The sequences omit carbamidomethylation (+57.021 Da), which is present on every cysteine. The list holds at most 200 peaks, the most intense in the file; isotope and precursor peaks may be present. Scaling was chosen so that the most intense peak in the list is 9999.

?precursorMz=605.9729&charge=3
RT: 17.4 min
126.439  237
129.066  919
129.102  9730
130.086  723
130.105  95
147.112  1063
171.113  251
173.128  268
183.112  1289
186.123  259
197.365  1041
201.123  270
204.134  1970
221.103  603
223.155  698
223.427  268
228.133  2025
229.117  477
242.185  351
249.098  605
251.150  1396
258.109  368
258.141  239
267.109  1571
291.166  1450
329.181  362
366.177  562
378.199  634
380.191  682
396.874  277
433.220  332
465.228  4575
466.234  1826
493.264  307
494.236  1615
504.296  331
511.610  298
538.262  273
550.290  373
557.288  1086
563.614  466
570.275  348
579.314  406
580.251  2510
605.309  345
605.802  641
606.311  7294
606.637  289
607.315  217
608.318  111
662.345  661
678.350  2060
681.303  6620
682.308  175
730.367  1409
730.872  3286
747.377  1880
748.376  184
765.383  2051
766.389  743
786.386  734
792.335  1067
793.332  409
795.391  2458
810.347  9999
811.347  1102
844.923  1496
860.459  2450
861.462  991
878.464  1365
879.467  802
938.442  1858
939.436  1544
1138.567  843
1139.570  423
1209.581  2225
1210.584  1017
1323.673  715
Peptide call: GAVEHLASLKETDSSSGK (confident)
Monoisotopic mass: 1814.9010 Da; Error: -2.3 ppm; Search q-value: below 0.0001; Neutral mass: 1814.897 Da
Peak labels: 129.066 -> b2, 129.102 -> y1-18, 130.086 -> y1-17, 130.105 -> y1-18+i, 147.112 -> y1, 171.113 -> internal-AV, 173.128 -> internal-SL-28, 183.112 -> internal-SL-18, 186.123 -> y2-18, 201.123 -> internal-SL, 204.134 -> y2, 223.155 -> internal-HL-28, 228.133 -> b3, 229.117 -> internal-VE, 242.185 -> internal-LK, 249.098 -> internal-EH-18, 251.150 -> internal-HL, 267.109 -> internal-EH, 291.166 -> y3, 366.177 -> internal-VEH, 378.199 -> y4, 380.191 -> internal-EHL, 465.228 -> y5, 466.234 -> y5+i, 494.236 -> b5, 580.251 -> y6, 678.350 -> b7, 681.303 -> y7, 682.308 -> y7+i, 730.367 -> y14^2, 747.377 -> b8-18, 748.376 -> b8-18+i, 765.383 -> b8, 766.389 -> b8+i, 786.386 -> y15-17^2, 792.335 -> y8-18, 793.332 -> y8-18+i, 810.347 -> y8, 811.347 -> y8+i, 860.459 -> b9-18, 861.462 -> b9-18+i, 878.464 -> b9, 879.467 -> b9+i, 938.442 -> y9, 1138.567 -> y11, 1139.570 -> y11+i, 1209.581 -> y12, 1210.584 -> y12+i

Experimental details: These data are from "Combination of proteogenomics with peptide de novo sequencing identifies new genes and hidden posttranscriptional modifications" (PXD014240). The sample originates from Sordaria macrospora. Cleaved with trypsin.